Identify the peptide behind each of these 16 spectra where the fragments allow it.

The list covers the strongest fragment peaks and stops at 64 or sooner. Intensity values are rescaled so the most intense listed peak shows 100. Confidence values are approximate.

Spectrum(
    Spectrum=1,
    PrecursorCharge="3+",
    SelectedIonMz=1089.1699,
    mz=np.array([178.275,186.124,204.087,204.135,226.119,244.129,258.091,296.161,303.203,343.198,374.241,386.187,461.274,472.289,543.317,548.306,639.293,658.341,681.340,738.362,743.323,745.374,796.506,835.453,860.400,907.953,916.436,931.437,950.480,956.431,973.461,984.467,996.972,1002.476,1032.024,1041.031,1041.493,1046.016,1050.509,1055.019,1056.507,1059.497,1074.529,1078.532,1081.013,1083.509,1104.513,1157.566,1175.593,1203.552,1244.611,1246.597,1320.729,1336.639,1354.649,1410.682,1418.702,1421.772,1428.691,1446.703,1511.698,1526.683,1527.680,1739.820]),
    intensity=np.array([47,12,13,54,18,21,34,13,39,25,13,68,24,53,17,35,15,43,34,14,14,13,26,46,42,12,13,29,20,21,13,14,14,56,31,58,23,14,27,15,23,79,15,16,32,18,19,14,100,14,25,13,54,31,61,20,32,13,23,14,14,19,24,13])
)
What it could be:
- KDVSLDSDAAGPPTPC[Carbamidomethyl]KPSS[Phospho]PGADSSLSSAVGK 90%
Labelled peaks:
  186.124 y2-18
  204.135 y2
  226.119 b2-18
  244.129 b2
  258.091 int. PC[Carbamidomethyl]
  296.161 int. PPT
  303.203 y3
  343.198 b3
  374.241 y4
  386.187 int. PC[Carbamidomethyl]K
  461.274 y5
  543.317 b5
  548.306 y6
  658.341 b6
  681.340 int. PPTPC[Carbamidomethyl]K
  745.374 b7
  835.453 y9
  860.400 b8
  931.437 b9
  950.480 y10
  956.431 y19^2
  984.467 b10-18
  996.972 b20-98^2
  1002.476 b10
  1041.493 b11-18
  1055.019 y22-98^2
  1056.507 prec-98^3
  1059.497 b11
  1078.532 y12
  1175.593 y13
  1203.552 y25^2
  1244.611 y14-98
  1336.639 b14-18
  1354.649 b14
  1428.691 y16-98
  1511.698 y31^2
  1526.683 y16
  1527.680 y16 isotope
  1739.820 b17

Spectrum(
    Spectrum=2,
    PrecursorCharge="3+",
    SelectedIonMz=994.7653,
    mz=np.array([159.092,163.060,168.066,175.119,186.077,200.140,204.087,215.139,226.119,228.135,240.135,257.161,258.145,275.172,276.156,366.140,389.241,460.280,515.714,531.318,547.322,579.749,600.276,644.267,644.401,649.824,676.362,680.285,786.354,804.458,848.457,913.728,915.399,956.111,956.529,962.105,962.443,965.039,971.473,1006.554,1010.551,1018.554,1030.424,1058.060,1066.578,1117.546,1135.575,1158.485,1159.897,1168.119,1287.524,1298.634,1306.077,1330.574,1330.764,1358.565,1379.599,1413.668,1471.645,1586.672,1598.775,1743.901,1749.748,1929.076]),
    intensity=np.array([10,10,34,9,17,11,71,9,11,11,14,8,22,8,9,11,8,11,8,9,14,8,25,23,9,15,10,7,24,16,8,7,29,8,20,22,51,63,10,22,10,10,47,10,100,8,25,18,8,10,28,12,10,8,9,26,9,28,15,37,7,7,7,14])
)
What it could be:
- GRAEGEWEDQEALDYFS[Phospho]DKESGKQK 99%
Labelled peaks:
  159.092 Imm-W
  257.161 y2-18
  258.145 y2-17
  275.172 y2
  515.714 b9^2
  547.322 y5
  579.749 b10^2
  600.276 b6
  644.267 b11^2
  649.824 y11-98^2
  676.362 y6
  786.354 b7
  804.458 y7
  915.399 b8
  962.105 prec-98^3
  962.443 prec-98^3 isotope
  1030.424 b9
  1135.575 y10-98
  1158.485 b10
  1287.524 b11
  1298.634 y11-98
  1330.574 a12
  1358.565 b12
  1379.599 y11-17
  1413.668 y12-98
  1471.645 b13
  1586.672 b14
  1749.748 b15

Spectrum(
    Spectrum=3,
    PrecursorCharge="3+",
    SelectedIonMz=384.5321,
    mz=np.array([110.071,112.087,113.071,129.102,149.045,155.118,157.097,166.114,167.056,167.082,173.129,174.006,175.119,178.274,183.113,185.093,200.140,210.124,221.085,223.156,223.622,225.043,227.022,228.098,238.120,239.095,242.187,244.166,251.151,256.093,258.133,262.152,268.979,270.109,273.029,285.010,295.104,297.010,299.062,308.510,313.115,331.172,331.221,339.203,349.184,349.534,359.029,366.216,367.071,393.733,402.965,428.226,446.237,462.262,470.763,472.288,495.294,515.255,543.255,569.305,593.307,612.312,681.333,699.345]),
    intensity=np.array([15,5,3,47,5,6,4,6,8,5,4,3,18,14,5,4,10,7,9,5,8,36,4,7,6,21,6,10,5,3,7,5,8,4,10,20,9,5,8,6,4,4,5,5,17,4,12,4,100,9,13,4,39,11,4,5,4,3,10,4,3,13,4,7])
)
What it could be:
- LKLSPS[Phospho]PSSR 80%
- LKLS[Phospho]PSPSSR 15%
Labelled peaks for the leading candidate:
  112.087 Imm-R-17
  175.119 y1
  223.622 y4^2
  242.187 b2
  258.133 y5-98^2
  262.152 y2
  331.172 y3-18
  349.184 y3
  428.226 y4-18
  446.237 y4
  470.763 y9-98^2
  515.255 y5-98
  612.312 y6-98
  699.345 y7-98

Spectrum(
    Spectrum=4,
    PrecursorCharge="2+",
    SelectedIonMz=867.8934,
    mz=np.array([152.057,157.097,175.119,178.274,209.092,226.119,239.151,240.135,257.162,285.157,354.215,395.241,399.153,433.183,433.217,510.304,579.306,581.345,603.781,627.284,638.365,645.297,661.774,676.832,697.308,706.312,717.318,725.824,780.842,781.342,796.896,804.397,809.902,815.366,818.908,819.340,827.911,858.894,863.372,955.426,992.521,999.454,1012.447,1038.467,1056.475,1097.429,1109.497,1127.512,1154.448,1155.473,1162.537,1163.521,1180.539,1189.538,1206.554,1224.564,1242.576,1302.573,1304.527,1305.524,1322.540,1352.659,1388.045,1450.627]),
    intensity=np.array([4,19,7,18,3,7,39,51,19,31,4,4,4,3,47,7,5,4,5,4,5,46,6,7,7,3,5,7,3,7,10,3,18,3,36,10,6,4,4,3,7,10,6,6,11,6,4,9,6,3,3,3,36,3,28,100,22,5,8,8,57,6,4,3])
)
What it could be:
- GVQKPAGPSTS[Phospho]PDGNSR 90%
Labelled peaks:
  157.097 b2
  175.119 y1
  226.119 int. PAG
  257.162 a3
  285.157 b3
  354.215 int. QKP
  395.241 b4-18
  433.217 y4
  510.304 b5
  581.345 b6
  627.284 y6-18
  638.365 b7
  645.297 y6
  661.774 y13^2
  676.832 y14-98^2
  725.824 y14^2
  780.842 b16^2
  781.342 y15-17^2
  815.366 y8-98
  818.908 prec-98^2
  858.894 prec-18^2
  992.521 b11-98
  999.454 y10-98
  1056.475 y11-98
  1097.429 y10
  1127.512 y12-98
  1154.448 y11
  1224.564 y13-98
  1302.573 b13
  1304.527 y13-18
  1305.524 y13-17
  1322.540 y13
  1352.659 y14-98
  1450.627 y14

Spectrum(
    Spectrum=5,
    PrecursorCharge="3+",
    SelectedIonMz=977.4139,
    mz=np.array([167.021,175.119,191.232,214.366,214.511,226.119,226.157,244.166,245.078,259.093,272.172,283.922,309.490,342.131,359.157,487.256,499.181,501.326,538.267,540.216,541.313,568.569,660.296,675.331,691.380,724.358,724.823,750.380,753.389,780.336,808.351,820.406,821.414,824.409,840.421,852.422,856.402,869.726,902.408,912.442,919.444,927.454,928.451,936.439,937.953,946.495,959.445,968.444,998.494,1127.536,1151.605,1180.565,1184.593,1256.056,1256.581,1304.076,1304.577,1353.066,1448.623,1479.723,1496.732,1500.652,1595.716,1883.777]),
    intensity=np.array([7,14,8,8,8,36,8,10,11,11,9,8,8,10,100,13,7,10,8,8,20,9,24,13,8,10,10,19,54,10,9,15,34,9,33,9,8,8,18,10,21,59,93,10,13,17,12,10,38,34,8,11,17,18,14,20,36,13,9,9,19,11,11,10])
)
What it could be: none found

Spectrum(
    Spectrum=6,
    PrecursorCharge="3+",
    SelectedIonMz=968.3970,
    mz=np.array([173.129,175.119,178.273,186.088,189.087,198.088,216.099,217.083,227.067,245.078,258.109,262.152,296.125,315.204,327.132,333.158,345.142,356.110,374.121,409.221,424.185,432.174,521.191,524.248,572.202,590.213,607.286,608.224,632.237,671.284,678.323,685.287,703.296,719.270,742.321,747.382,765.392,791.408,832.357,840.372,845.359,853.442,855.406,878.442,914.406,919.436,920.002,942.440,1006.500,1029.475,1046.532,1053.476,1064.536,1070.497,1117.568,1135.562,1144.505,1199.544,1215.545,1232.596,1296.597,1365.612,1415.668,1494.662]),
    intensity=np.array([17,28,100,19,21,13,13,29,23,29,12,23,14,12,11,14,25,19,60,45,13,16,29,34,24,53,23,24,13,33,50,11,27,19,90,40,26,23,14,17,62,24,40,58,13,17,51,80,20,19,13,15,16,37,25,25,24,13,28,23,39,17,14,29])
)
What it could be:
- SEQSSMSIEFGQES[Phospho]PEQSLAM[Oxidation]DFSR 98%
Labelled peaks:
  175.119 y1
  189.087 a2
  217.083 b2
  262.152 y2
  327.132 b3-18
  333.158 int. FGQ
  345.142 b3
  409.221 y3
  432.174 b4
  524.248 y4
  607.286 y5-64
  632.237 b6-18
  671.284 y5
  678.323 y6-64
  719.270 b7-18
  742.321 y6
  791.408 y7-64
  832.357 b8-18
  840.372 y15-98^2
  855.406 y7
  878.442 y8-64
  942.440 y8
  1006.500 y9-64
  1053.476 y9-17
  1070.497 y9
  1199.544 y10
  1232.596 y11-64
  1296.597 y11
  1365.612 y12-98
  1494.662 y13-98

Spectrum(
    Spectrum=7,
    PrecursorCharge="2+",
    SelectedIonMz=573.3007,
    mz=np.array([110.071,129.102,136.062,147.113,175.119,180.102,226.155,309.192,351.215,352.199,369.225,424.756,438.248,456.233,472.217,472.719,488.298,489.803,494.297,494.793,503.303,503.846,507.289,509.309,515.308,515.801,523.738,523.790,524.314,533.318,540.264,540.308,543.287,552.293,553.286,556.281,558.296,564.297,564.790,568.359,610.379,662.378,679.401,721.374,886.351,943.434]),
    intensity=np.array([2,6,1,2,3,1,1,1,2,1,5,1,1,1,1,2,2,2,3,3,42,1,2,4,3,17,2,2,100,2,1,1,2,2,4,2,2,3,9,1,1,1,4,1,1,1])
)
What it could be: no peptide assigned

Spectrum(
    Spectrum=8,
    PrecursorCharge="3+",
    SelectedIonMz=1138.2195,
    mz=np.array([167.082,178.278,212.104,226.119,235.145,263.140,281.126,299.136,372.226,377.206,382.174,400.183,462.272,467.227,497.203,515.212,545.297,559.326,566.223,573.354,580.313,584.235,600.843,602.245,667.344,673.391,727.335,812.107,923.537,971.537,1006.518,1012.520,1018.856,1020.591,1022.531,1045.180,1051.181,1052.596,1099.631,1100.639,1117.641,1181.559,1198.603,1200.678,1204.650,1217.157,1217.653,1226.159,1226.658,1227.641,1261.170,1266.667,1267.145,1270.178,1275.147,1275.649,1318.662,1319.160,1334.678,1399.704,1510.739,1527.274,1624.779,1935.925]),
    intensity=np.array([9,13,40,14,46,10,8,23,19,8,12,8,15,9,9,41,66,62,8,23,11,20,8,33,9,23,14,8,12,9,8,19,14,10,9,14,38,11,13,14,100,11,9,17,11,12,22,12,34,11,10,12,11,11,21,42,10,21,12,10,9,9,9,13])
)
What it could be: unidentified

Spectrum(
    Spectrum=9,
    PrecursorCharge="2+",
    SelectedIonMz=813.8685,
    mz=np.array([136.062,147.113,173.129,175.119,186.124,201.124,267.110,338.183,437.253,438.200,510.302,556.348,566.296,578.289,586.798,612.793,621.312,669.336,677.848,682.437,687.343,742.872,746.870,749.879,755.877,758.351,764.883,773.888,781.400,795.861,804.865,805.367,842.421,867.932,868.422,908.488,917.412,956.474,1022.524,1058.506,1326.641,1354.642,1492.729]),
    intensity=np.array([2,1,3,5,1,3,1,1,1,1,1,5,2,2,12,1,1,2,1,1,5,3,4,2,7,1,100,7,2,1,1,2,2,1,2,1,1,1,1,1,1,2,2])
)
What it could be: not identified

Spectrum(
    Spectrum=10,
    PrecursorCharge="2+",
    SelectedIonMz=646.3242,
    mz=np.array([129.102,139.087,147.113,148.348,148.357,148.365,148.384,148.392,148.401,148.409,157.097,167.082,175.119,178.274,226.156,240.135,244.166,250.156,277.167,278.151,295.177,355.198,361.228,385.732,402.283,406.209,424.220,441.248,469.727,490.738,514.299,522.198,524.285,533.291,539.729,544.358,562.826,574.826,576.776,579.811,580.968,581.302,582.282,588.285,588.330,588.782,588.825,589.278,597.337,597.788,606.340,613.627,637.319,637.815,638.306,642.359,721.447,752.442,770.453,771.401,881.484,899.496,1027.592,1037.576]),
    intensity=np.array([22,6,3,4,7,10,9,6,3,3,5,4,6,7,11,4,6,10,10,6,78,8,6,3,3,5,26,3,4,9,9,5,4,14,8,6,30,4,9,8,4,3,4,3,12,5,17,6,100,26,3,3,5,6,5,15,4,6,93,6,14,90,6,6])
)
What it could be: no peptide assigned

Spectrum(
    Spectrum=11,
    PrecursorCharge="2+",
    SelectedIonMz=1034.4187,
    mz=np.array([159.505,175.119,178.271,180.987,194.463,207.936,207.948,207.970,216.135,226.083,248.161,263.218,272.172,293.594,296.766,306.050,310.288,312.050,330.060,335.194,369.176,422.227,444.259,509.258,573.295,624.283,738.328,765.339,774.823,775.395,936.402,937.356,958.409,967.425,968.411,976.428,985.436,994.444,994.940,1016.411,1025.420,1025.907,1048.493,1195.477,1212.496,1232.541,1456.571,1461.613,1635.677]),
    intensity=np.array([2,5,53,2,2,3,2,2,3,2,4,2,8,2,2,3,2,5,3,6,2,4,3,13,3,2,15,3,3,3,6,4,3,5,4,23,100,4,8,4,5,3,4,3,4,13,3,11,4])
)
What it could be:
- SSLRETTGSES[Phospho]DGGDSSSTK 90%
- SSLRETTGS[Phospho]ESDGGDSSSTK 5%
Labelled peaks for the leading candidate:
  248.161 y2
  335.194 y3
  422.227 y4
  444.259 b4
  509.258 y5
  573.295 b5
  624.283 y6
  738.328 y8
  774.823 b16-98^2
  775.395 b7
  985.436 prec-98^2
  1025.420 prec-18^2
  1025.907 prec-17^2
  1048.493 b10
  1195.477 y13-98
  1232.541 b12-98
  1461.613 b15-98
  1635.677 b17-98

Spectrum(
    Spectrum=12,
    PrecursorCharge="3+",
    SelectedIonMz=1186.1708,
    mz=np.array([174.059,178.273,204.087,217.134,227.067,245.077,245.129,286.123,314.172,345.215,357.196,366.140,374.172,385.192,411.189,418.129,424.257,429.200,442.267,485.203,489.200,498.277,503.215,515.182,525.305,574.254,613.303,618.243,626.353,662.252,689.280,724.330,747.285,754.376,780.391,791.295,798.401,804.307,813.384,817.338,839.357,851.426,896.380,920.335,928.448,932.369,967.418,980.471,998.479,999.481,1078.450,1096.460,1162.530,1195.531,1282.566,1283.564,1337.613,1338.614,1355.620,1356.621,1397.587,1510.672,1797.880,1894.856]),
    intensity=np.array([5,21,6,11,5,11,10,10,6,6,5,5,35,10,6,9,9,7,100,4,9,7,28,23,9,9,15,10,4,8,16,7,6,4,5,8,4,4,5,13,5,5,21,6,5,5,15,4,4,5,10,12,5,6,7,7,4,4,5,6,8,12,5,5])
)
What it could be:
- [Acetyl]-MEDPFEEADQPTTEPGMVLDSVEAGDTT[Phospho]PPTK 95%
- [Acetyl]-MEDPFEEADQPTTEPGMVLDSVEAGDT[Phospho]TPPTK 5%
Labelled peaks for the leading candidate:
  174.059 b1
  217.134 int. PF-28
  227.067 int. ED-18
  245.077 int. ED
  245.129 int. PF
  286.123 int. PGM
  345.215 y3
  374.172 int. PFE
  385.192 int. PGMV
  418.129 b3
  424.257 y4-18
  429.200 int. PTTE
  442.267 y4
  489.200 int. EDPF
  498.277 int. PGMVL
  503.215 int. PFEE
  515.182 b4
  525.305 y5-98
  574.254 int. PFEEA
  613.303 int. PGMVLD
  626.353 y6-98
  662.252 b5
  689.280 int. PFEEAD
  724.330 y6
  791.295 b6
  798.401 y8-98
  839.357 y7
  896.380 y8
  920.335 b7
  967.418 y9
  998.479 y10-98
  1078.450 y10-18
  1096.460 y10
  1195.531 y11
  1282.566 y12
  1283.564 y24^2
  1397.587 y13
  1510.672 y14
  1894.856 y18

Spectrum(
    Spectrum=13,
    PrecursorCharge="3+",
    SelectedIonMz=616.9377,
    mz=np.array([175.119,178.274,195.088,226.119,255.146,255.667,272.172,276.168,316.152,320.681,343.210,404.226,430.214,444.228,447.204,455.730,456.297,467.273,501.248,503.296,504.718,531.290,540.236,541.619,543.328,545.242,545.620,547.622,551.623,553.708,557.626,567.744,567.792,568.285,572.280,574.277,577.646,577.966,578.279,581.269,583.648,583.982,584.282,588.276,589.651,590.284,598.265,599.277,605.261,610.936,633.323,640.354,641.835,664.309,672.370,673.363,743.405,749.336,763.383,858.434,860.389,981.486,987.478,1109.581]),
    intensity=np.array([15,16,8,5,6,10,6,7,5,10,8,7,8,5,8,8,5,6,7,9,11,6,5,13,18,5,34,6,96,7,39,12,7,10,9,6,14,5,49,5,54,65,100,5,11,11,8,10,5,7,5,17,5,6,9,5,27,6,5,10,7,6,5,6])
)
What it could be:
- RKRS[Phospho]SS[Phospho]EDAESLAPR 40%
- RKRS[Phospho]S[Phospho]SEDAESLAPR 40%
- RKRSS[Phospho]S[Phospho]EDAESLAPR 15%
Labelled peaks for the leading candidate:
  175.119 y1
  255.146 y2-17
  255.667 b4-98^2
  272.172 y2
  343.210 y3
  447.204 b7-98^2
  456.297 y4
  504.718 b8-98^2
  540.236 b9-98^2
  543.328 y5
  553.708 b8^2
  584.282 prec-98^3
  610.936 prec-18^3
  672.370 y6
  673.363 y6 isotope
  743.405 y7
  858.434 y8
  987.478 y9

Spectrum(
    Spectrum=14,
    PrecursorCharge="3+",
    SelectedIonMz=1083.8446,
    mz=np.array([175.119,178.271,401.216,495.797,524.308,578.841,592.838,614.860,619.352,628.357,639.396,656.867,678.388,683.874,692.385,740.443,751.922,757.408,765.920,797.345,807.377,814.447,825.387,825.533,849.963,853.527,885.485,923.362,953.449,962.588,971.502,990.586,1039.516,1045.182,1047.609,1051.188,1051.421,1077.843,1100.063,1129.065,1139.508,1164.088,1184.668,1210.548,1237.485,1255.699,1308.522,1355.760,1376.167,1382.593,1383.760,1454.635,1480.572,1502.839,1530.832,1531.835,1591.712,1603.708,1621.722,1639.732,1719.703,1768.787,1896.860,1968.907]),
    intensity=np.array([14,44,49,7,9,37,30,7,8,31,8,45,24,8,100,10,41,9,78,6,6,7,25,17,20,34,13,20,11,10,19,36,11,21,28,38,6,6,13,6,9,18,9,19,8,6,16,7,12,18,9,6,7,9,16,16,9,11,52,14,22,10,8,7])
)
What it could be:
- RAQVLATIHGHAGAFPAAGDAGEGAPGGGSS[Phospho]PER 90%
- RAQVLATIHGHAGAFPAAGDAGEGAPGGGS[Phospho]SPER 10%
Labelled peaks for the leading candidate:
  175.119 y1
  401.216 y3
  495.797 b9^2
  524.308 b10^2
  592.838 b11^2
  619.352 b12-18^2
  628.357 b12^2
  639.396 b6
  656.867 b13^2
  683.874 b14-17^2
  692.385 b14^2
  740.443 b7
  757.408 b15-17^2
  765.920 b15^2
  814.447 b16^2
  825.387 y9-98
  825.533 a8
  849.963 b17^2
  853.527 b8
  885.485 b18^2
  923.362 y9
  953.449 y11-98
  962.588 a9
  971.502 b20^2
  990.586 b9
  1047.609 b10
  1051.188 prec-98^3
  1051.421 y11
  1077.843 prec-18^3
  1100.063 b23^2
  1139.508 y13-98
  1164.088 b25^2
  1184.668 b11
  1210.548 y14-98
  1237.485 y13
  1255.699 b12
  1308.522 y14
  1355.760 a14
  1376.167 b31-98^2
  1382.593 y16-98
  1383.760 b14
  1480.572 y16
  1502.839 a15
  1530.832 b15
  1531.835 b15 isotope
  1621.722 y19-98
  1719.703 y19
  1768.787 y20-98
  1896.860 y22-98

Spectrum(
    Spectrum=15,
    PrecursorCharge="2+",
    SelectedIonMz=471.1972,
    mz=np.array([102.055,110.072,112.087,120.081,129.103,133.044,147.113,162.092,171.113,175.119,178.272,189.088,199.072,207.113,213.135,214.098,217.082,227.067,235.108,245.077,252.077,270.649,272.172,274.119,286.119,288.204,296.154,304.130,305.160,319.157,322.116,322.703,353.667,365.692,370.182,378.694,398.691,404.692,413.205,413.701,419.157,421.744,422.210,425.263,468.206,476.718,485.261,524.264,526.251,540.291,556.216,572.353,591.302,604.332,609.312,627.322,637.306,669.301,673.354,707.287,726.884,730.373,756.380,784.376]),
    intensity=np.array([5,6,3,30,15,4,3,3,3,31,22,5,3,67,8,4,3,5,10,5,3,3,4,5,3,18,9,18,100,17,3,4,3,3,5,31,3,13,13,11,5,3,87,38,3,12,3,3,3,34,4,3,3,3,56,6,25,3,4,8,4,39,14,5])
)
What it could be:
- SFHS[Phospho]QQK 70%
- SFS[Phospho]HQQK 25%
Labelled peaks for the leading candidate:
  110.072 Imm-H
  120.081 Imm-F
  129.103 y1-18
  147.113 y1
  207.113 a2
  235.108 b2
  305.160 y5-98^2
  378.694 y6-98^2
  419.157 y6-17^2
  422.210 prec-98^2
  609.312 y5-98
  707.287 y5
  756.380 y6-98

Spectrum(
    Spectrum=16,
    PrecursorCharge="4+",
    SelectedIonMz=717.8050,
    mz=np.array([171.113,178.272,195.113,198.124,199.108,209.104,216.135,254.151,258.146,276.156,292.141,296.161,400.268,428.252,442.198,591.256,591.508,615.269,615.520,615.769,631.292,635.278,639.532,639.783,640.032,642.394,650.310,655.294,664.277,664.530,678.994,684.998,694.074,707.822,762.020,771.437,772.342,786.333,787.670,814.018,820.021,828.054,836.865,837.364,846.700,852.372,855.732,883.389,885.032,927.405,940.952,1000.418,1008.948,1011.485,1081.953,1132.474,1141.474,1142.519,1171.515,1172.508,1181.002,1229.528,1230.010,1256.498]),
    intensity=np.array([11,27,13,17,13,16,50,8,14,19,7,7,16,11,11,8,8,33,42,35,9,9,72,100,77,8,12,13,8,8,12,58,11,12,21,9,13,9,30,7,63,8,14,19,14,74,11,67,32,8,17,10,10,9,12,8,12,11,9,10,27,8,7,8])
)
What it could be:
- SKPPPTYES[Phospho]EEEDKC[Carbamidomethyl]KPMSYEEK 90%
- SKPPPT[Phospho]YESEEEDKC[Carbamidomethyl]KPMSYEEK 10%
Labelled peaks for the leading candidate:
  198.124 b2-18
  199.108 b2-17
  216.135 b2
  254.151 b5^2
  258.146 y2-18
  276.156 y2
  296.161 b3-17
  442.198 y7^2
  650.310 y10^2
  655.294 y5
  707.822 y11^2
  772.342 y12^2
  786.333 y6
  836.865 y13^2
  837.364 y13^2 isotope
  883.389 y7
  885.032 y21^3
  1000.418 y16-98^2
  1011.485 y8
  1081.953 y17-98^2
  1132.474 y18-98^2
  1171.515 y9
  1172.508 y9 isotope
  1181.002 y19-98^2
  1229.528 y20-98^2
  1230.010 y20-98^2 isotope

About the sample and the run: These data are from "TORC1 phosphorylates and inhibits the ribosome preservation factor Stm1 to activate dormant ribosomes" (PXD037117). The study covers Saccharomyces cerevisiae and Homo sapiens. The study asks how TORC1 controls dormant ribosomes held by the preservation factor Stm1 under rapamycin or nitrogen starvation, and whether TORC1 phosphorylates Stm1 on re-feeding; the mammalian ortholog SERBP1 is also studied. Source instrument: Orbitrap Fusion Lumos.